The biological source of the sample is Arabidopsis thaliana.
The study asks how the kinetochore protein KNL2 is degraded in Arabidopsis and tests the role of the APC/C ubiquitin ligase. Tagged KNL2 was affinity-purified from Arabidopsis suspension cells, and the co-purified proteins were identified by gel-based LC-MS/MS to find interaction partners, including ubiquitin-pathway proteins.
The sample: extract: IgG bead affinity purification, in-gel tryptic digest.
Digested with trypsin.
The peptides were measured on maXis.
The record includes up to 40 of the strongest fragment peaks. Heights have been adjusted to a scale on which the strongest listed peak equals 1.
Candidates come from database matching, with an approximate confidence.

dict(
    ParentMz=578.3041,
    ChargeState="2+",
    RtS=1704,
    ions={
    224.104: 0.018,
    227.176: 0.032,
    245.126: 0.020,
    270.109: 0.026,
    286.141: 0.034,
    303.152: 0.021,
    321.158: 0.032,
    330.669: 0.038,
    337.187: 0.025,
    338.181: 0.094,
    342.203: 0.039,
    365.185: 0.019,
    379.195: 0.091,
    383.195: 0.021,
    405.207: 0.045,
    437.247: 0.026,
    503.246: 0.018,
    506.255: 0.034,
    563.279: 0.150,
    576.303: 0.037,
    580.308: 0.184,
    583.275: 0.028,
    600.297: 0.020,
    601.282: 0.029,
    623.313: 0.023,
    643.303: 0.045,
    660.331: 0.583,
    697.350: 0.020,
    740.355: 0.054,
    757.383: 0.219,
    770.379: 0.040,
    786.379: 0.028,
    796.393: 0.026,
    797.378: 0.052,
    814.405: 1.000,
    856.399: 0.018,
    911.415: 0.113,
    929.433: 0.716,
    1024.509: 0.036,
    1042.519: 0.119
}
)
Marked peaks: y3 +TER (405.21), y4 +T (506.26), y5 +G (563.28), y6 +P (660.33), y6^2+ (330.67), y7 +P (757.38), y7^2+ (379.20), y8 +G (814.41), y9 +D (929.43), y10 +L (1042.52), b2 +IL (227.18), b3 +D (342.20), y6-NH3 (643.30), y7-NH3 (740.36), y8-H2O (796.39), y8-NH3 (797.38), y9-H2O (911.42), y10-H2O (1024.51), internal-DGP (270.11), internal-LDG (286.14), internal-LDGP (383.20), internal-PPGTTE (583.28)
Matches:
  ILDGPPGTTER	confident, 99%
Modifications: none
Elemental formula: C49H82N14O18
Explained intensity: 84%